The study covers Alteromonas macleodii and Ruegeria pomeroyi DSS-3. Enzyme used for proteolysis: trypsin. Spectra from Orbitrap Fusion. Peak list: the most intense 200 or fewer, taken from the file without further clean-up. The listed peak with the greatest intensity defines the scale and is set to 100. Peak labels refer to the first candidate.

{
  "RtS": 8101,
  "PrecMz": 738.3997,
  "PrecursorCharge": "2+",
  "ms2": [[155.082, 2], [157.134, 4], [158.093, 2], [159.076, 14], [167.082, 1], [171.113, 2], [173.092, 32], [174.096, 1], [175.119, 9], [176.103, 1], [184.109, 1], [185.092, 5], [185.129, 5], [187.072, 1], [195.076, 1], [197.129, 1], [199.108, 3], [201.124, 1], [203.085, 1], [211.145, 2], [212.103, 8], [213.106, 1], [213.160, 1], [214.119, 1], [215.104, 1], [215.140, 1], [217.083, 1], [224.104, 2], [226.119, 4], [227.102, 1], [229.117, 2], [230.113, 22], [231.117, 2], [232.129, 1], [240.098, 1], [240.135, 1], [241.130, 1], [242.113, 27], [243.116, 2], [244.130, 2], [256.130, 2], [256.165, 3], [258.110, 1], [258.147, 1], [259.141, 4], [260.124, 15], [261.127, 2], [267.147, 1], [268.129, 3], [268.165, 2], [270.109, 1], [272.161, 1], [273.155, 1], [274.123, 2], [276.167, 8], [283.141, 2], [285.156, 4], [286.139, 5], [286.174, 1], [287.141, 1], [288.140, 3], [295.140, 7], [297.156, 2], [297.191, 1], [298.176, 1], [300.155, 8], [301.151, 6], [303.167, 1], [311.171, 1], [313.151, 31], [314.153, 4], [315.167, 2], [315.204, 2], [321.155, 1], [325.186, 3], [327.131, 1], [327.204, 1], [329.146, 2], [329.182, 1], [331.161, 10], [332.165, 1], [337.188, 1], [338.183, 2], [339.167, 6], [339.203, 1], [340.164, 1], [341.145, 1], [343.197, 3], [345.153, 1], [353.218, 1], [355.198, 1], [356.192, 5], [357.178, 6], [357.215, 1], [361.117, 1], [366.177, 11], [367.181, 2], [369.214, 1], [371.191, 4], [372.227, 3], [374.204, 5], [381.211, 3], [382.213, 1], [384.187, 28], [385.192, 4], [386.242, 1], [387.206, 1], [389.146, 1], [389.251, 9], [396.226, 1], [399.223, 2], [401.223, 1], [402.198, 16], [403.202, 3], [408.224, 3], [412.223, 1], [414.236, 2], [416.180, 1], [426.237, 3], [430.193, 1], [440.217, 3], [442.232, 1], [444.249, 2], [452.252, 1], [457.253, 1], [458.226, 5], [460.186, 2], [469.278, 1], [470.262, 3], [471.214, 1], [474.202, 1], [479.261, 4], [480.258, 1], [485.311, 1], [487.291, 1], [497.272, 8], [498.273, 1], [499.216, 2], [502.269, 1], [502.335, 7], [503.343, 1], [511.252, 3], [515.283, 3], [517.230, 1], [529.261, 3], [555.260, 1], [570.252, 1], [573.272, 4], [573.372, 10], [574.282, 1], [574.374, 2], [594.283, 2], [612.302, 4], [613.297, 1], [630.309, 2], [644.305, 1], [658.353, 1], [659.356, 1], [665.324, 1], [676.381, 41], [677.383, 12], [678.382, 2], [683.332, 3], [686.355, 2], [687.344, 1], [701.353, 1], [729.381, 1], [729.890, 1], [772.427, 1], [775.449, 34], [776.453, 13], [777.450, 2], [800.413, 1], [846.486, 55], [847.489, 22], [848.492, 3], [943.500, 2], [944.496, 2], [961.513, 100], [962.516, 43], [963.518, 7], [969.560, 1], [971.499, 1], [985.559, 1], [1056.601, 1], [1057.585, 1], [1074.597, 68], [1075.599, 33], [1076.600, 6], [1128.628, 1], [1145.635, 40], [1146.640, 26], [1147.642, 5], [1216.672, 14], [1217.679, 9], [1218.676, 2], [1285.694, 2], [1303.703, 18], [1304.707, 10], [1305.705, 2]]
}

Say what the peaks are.
y_1 +R = 175.119, y_2 +T = 276.167, y_3 +I = 389.251, y_4 +L = 502.335, y_5 +A = 573.372, y_6 +C = 676.381, y_7 +V = 775.449, y_8 +A = 846.486, y_9 +D = 961.513, y_10 +L = 1074.597, y_11 +A = 1145.635, y_12 +A = 1216.672, y_13 +S = 1303.703, b_2 +TA = 173.092, b_3 +S = 260.124, b_4 +A = 331.161, b_5 +A = 402.198, b_6 +L = 515.283, b_7 +D = 630.309, b_9 +AV = 800.413, y_1-NH3 = 158.093, y_2-NH3 = 259.141, y_3-NH3 = 372.227, y_4-NH3 = 485.311, y_6-NH3 = 659.356, y_9-H2O = 943.500, y_13-H2O = 1285.694, b_2-H2O = 155.082, b_3-H2O = 242.113, b_4-H2O = 313.151, b_5-H2O = 384.187, b_6-H2O = 497.272, b_7-H2O = 612.302, b_8-H2O = 683.332, a_3 = 232.129, a_4 = 303.167, a_5 = 374.204, AL-CO internal = 157.134, AS internal = 159.076, AV internal = 171.113, AL internal = 185.129, DA internal = 187.072, IT-H2O internal = 197.129, LD-CO internal = 201.124, VC internal = 203.085, ASA-H2O internal = 212.103, IT internal = 215.140, LD internal = 229.117, ASA internal = 230.113, AAL internal = 256.165, AVC internal = 274.123, DAV internal = 286.139, CAL internal = 288.140, ALD internal = 300.155, ASAA internal = 301.151, SAAL internal = 343.197, AALD internal = 371.191, VCAL internal = 387.206, DAVC internal = 389.146, LDAV internal = 399.223, CALI internal = 401.223, b_2 isotope = 174.096, ASA-H2O internal isotope = 213.106, ASA internal isotope = 231.117, b_3-H2O isotope = 243.116, b_3 isotope = 261.127, DAV internal isotope = 287.141, b_4-H2O isotope = 314.153, b_4 isotope = 332.165, b_5-H2O isotope = 385.192, b_5 isotope = 403.202, b_6-H2O isotope = 498.273, y_4 isotope = 503.343, y_5 isotope = 574.374, y_6 isotope = 677.383, y_6 2nd isotope = 678.382, y_7 isotope = 776.453, y_7 2nd isotope = 777.450, y_8 isotope = 847.489, y_8 2nd isotope = 848.492, y_9-H2O isotope = 944.496, y_9 isotope = 962.516, y_9 2nd isotope = 963.518, y_10 isotope = 1075.599, y_10 2nd isotope = 1076.600, y_11 isotope = 1146.640, y_11 2nd isotope = 1147.642, y_12 isotope = 1217.679, y_12 2nd isotope = 1218.676, y_13 isotope = 1304.707, y_13 2nd isotope = 1305.705

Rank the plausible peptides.
1. TASAALDAVCALITR - very high

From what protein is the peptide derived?
DNA-binding protein HU (hup, Q5LM20, Ruegeria pomeroyi), residues 20 to 34.

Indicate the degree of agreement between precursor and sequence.
Computed m/z 738.3980, giving +2.4 ppm error.